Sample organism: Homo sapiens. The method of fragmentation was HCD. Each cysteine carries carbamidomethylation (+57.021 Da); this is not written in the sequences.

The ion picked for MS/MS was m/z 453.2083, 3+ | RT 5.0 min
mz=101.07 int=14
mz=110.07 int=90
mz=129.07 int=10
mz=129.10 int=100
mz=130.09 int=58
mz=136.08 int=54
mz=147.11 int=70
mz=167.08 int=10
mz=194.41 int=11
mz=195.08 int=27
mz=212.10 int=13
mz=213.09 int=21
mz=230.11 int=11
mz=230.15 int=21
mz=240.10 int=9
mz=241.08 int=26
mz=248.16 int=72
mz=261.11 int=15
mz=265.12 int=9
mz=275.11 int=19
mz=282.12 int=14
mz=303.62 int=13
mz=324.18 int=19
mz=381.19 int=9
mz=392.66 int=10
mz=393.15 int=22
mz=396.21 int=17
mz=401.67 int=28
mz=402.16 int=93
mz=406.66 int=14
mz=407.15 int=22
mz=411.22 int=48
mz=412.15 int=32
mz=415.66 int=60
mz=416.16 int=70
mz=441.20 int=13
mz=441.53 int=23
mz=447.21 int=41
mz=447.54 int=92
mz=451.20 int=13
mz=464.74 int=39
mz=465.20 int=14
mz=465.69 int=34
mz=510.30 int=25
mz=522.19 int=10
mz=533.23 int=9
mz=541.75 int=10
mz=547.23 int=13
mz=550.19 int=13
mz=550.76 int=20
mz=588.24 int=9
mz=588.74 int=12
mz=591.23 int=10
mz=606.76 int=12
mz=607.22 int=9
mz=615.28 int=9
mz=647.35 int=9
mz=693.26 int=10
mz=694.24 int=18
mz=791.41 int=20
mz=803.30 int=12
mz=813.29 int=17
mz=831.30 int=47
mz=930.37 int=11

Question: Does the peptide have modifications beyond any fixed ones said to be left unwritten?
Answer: No reportable modification.

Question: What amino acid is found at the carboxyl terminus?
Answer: Lysine [K].

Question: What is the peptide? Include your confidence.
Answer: QEGDHGSHVYTK
Confidence: 99%

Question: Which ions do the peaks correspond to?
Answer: a1 at 101.07 | imm(H) at 110.07 | y1-H2O at 129.10 | y1-NH3 at 130.09 | imm(Y) at 136.08 | y1 at 147.11 | a2 at 230.11 | y2-H2O at 230.15 | b2-H2O at 240.10 | b2-NH3 at 241.08 | y2 at 248.16 | YT internal at 265.12 | b5-H2O^2+ at 275.11 | HGS internal at 282.12 | b6-H2O^2+ at 303.62 | y5^2+ at 324.18 | GSHV internal at 381.19 | y7^2+ at 396.21 | y3 at 411.22 | b4-H2O at 412.15 | b8-H2O^2+ at 415.66 | b8-NH3^2+ at 416.16 | precursor-H2O^3+ at 447.21 | precursor-NH3^3+ at 447.54 | y8^2+ at 464.74 | b9-H2O^2+ at 465.20 | b9-NH3^2+ at 465.69 | y4 at 510.30 | y10-H2O^2+ at 541.75 | b10-NH3^2+ at 547.23 | b5-NH3 at 550.19 | y10^2+ at 550.76 | y11-NH3^2+ at 606.76 | b6-NH3 at 607.22 | y11^2+ at 615.28 | y5 at 647.35 | b7-H2O at 693.26 | b7-NH3 at 694.24 | y7 at 791.41 | b8-NH3 at 831.30 | b9-NH3 at 930.37

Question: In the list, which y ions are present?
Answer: y1, y2, y3, y4, y5, y7, y8, y10 and y11.